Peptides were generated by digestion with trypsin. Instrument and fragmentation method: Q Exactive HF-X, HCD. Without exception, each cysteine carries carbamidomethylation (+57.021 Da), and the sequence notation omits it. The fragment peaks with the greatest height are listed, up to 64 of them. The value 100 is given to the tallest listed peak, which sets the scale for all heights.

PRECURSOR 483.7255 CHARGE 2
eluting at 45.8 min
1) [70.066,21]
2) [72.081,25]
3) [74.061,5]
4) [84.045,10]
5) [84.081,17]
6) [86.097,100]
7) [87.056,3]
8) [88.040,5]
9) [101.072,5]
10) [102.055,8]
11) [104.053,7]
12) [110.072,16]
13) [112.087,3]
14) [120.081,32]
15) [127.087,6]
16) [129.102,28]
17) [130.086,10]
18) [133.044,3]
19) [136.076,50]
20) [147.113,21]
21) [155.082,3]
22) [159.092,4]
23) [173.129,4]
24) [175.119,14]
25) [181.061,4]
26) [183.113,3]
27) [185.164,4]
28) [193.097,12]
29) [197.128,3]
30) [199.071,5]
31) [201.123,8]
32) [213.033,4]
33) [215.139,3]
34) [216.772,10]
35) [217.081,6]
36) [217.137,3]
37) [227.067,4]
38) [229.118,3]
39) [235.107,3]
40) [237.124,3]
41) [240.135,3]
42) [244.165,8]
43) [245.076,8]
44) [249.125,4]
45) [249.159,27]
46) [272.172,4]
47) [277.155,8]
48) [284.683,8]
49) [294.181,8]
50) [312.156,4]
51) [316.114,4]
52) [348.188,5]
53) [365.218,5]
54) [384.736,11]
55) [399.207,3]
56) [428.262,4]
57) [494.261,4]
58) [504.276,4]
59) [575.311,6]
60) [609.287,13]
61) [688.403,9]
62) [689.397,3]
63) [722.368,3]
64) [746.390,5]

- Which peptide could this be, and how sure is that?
  EDLDEAFK - 99%

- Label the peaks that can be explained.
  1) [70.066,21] [?]
2) [72.081,25] [?]
3) [74.061,5] [?]
4) [84.045,10] [immonium E-H2O]
5) [84.081,17] [immonium K-NH3]
6) [86.097,100] [immonium L/I]
7) [87.056,3] [?]
8) [88.040,5] [immonium D]
9) [101.072,5] [?]
10) [102.055,8] [a1]
11) [104.053,7] [?]
12) [110.072,16] [?]
13) [112.087,3] [?]
14) [120.081,32] [immonium F]
15) [127.087,6] [?]
16) [129.102,28] [y1-H2O]
17) [130.086,10] [y1-NH3]
18) [133.044,3] [?]
19) [136.076,50] [?]
20) [147.113,21] [y1]
21) [155.082,3] [?]
22) [159.092,4] [?]
23) [173.129,4] [?]
24) [175.119,14] [?]
25) [181.061,4] [?]
26) [183.113,3] [?]
27) [185.164,4] [?]
28) [193.097,12] [?]
29) [197.128,3] [?]
30) [199.071,5] [?]
31) [201.123,8] [?]
32) [213.033,4] [?]
33) [215.139,3] [?]
34) [216.772,10] [?]
35) [217.081,6] [a2]
36) [217.137,3] [?]
37) [227.067,4] [b2-H2O]
38) [229.118,3] [?]
39) [235.107,3] [?]
40) [237.124,3] [?]
41) [240.135,3] [?]
42) [244.165,8] [?]
43) [245.076,8] [b2]
44) [249.125,4] [?]
45) [249.159,27] [?]
46) [272.172,4] [?]
47) [277.155,8] [y2-NH3]
48) [284.683,8] [?]
49) [294.181,8] [y2]
50) [312.156,4] [?]
51) [316.114,4] [int DEA]
52) [348.188,5] [y3-NH3]
53) [365.218,5] [y3]
54) [384.736,11] [?]
55) [399.207,3] [?]
56) [428.262,4] [?]
57) [494.261,4] [y4]
58) [504.276,4] [?]
59) [575.311,6] [?]
60) [609.287,13] [y5]
61) [688.403,9] [?]
62) [689.397,3] [?]
63) [722.368,3] [y6]
64) [746.390,5] [?]

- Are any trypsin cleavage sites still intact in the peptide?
  It has none.

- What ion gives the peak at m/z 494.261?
  Ion y4 is the peak at m/z 494.261: the last 4 residues (EAFK), charge 1+.

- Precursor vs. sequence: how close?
  The calculated m/z comes out at 483.7244, for an error of +2.3 ppm.

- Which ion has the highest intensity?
  The peak at m/z 86.097 comes from immonium L/I, that is, the immonium ion of leucine or isoleucine.